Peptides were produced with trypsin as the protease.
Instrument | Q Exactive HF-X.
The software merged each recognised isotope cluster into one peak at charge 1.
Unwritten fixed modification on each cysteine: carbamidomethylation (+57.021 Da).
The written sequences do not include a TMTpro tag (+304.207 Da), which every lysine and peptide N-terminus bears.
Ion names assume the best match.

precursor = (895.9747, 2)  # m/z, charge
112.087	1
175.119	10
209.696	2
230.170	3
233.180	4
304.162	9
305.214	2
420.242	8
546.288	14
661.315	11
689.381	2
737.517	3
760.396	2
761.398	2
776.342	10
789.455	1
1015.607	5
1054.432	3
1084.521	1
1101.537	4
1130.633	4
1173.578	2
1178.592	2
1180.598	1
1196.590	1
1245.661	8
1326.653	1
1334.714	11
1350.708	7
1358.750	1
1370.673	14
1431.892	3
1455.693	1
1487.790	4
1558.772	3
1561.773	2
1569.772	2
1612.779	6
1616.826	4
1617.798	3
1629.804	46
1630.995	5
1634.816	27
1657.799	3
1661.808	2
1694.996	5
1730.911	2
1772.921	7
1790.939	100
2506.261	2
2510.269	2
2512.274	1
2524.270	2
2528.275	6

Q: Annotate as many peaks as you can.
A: 175.12 [y1 +R]; 304.16 [y2 +E]; 546.29 [y4 +LE]; 661.32 [y5 +D]; 776.34 [y6 +D]; 1054.43 [y8 +YD]; 737.52 [b1 +K]; 1015.61 [b3 +YD]; 1130.63 [b4 +D]; 1245.66 [b5 +D]; 1358.75 [b6 +L]; 1487.79 [b7 +E]; 1616.83 [b8 +E]; 1790.94 [parent]; 112.09 [imm(R-NH3)]; 305.21 [intact tag]

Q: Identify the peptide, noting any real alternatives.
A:
1. KYDDDLEER [0.99]

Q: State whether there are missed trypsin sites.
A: No cut occurred after K1, so the count is 1.

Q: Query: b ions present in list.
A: b1, b3, b4, b5, b6, b7 and b8.